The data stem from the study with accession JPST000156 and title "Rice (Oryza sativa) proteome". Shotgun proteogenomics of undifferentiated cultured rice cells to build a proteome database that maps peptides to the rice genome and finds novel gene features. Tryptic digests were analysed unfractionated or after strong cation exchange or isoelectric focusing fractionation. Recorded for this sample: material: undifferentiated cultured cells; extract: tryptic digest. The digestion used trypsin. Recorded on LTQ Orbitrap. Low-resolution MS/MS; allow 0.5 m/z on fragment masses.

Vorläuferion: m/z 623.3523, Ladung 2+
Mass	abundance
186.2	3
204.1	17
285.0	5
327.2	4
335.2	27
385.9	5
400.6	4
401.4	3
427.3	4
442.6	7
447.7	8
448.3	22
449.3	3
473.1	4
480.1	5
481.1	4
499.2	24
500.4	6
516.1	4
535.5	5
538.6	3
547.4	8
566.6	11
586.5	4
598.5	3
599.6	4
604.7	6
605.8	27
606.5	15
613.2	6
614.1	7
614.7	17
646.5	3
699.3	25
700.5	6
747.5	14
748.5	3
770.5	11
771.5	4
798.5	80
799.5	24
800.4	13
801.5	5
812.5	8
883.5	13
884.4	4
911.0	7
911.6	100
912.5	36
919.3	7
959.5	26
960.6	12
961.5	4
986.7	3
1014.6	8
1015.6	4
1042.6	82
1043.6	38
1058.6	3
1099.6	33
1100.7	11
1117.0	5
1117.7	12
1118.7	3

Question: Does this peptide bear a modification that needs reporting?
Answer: Nope.

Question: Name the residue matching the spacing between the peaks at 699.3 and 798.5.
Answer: Delta = 99.2; match: valine (V) (residue mass 99.1).

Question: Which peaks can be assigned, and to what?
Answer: y2 = 204.1 | y3 = 335.2 | y4 = 448.3 | y5 = 547.4 | y7 = 747.5 | b3 = 327.2 | b5 = 499.2 | b7 = 699.3 | b8 = 798.5 | b9 = 911.6 | b10 = 1042.6 | b11 = 1099.6 | y2-H2O = 186.2 | y10-NH3 = 1058.6 | a8 = 770.5 | a9 = 883.5 | a10 = 1014.6 | prec-H2O++ = 614.7 | y4 M+1 = 449.3 | b5 M+1 = 500.4 | b7 M+1 = 700.5 | y7 M+1 = 748.5 | b8 M+1 = 799.5 | b9 M+1 = 912.5 | b10 M+1 = 1043.6 | b11 M+1 = 1100.7

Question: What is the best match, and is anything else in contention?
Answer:
* GLRGDSIVLMGK (99%)

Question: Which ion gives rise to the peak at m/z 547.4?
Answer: Ion y5 is the peak at m/z 547.4: the last 5 residues (VLMGK), charge 1+.

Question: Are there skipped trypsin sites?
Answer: 1 in total, after R3.

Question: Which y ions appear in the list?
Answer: y2, y3, y4, y5 and y7.